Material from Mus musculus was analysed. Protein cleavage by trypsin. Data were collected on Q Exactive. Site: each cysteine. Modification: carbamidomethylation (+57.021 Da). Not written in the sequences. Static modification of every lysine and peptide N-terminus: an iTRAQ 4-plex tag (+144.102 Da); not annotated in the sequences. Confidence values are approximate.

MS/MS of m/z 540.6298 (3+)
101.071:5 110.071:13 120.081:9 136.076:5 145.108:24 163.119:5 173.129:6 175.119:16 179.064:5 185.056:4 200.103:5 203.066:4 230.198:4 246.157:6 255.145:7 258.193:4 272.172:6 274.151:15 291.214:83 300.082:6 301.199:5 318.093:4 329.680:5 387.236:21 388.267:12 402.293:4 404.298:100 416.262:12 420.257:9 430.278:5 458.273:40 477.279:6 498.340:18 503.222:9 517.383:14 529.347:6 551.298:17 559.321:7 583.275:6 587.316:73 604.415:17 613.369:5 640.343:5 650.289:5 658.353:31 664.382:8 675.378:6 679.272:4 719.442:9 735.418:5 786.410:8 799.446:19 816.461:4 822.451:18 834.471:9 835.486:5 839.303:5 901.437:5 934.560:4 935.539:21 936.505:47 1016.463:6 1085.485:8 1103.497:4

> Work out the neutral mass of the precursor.
A neutral mass of 1618.868 Da follows from (m/z − 1.00728) × 3.

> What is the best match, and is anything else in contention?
{"ELAEAQDDSILK": "99%"}

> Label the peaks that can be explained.
101.07  imm Q
145.11  whole tag
185.06  internal DS-H2O
200.10  internal AQ
203.07  internal DS
246.16  a1
274.15  b1
291.21  y1
300.08  internal DDS-H2O
318.09  internal DDS
387.24  b2
404.30  y2
430.28  a3
458.27  b3
517.38  y3
559.32  a4
587.32  b4
604.42  y4
640.34  b5-H2O
658.35  b5
719.44  y5
786.41  b6
816.46  y6-H2O
834.47  y6
901.44  b7
1016.46  b8
1085.49  b9-H2O
1103.50  b9